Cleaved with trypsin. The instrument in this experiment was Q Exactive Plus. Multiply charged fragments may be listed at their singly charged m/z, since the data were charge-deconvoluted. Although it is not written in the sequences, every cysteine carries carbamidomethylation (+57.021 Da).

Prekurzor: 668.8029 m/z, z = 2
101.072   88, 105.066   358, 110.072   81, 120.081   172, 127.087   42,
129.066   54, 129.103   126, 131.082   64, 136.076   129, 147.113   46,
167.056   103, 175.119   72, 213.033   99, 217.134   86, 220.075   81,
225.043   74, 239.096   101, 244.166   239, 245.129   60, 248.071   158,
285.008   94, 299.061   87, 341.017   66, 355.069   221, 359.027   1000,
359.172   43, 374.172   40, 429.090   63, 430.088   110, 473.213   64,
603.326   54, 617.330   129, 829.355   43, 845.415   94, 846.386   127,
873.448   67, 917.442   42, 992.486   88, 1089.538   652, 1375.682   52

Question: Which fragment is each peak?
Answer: [(147.11, "y1"), (244.17, "y2"), (617.33, "y5"), (845.42, "y7"), (992.49, "y8"), (1089.54, "y9"), (248.07, "b2"), (129.10, "y1-H2O"), (220.08, "a2"), (359.17, "internal PFN"), (374.17, "internal PFE"), (473.21, "internal PFNN"), (120.08, "imm. F")]

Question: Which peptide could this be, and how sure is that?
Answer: SCPFNNPFEPK
Reliability: near certain

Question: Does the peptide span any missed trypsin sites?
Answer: No.

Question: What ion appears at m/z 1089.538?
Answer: Assignment for m/z 1089.538: y9, i.e. the last 9 residues (PFNNPFEPK), charge 1+.